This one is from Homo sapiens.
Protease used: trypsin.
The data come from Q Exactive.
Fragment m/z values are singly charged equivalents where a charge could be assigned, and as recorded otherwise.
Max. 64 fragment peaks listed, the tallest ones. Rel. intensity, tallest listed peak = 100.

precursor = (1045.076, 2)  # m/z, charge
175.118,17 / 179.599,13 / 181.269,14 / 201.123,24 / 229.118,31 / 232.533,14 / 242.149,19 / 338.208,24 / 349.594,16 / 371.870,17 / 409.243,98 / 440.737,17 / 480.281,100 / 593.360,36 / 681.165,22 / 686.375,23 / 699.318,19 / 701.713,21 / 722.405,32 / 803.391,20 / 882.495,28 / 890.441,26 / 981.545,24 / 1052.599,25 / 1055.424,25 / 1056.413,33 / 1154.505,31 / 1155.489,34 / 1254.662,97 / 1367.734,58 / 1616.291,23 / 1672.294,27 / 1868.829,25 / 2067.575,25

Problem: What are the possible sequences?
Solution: [Gln->pyro-Glu]-QLLAALEISDAVGPVFLGHR
Confidence in the match: 99%

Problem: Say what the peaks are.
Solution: y1 (175.12); y8 (882.50); y9 (981.55); y10 (1052.60); y12 (1254.66); y13 (1367.73); b3 (338.21); b4 (409.24); b5 (480.28); b6 (593.36); b7 (722.41); int(IS) (201.12)

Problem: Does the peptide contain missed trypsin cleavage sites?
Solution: None were missed.

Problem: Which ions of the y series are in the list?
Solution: y1, y8, y9, y10, y12 and y13.

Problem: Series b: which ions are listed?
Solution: b3, b4, b5, b6 and b7.